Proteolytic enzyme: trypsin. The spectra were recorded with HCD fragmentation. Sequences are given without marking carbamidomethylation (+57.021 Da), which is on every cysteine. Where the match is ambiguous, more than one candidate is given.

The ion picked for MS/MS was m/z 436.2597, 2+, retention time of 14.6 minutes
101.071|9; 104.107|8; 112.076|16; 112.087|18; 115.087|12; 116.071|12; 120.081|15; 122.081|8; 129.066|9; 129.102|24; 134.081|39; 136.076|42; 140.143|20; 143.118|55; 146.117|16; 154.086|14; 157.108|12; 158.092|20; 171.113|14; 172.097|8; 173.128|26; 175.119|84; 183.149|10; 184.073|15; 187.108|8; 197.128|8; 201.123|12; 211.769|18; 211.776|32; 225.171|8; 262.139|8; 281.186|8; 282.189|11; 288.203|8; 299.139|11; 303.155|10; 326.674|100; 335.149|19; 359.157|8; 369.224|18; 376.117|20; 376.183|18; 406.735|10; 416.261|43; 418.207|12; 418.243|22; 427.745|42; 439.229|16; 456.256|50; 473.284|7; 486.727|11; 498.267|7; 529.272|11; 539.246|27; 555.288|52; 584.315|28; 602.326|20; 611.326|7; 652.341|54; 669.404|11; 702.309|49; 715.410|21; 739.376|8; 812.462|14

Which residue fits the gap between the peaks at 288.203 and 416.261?
The spacing of 128.058 matches glutamine (Q), whose residue mass is 128.059.

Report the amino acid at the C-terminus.
Arginine, R.

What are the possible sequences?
{"RIAN(+0.98)QIR": "99%"}

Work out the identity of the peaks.
| m/z | ion |
|---|---|
| 175.119 | y1+ |
| 456.256 | b4+ |
| 416.261 | y3+ |
| 427.745 | parent-NH3++ |
| 584.315 | b5+ |
| 715.410 | y6+ |
| 158.092 | y1-NH3+ |
| 602.326 | y5+ |
| 112.087 | imm. R-NH3 |
| 439.229 | b4-NH3+ |
| 157.108 | y1-H2O+ |
| 101.071 | imm. Q |
| 288.203 | y2+ |

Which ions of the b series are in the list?
b4 and b5.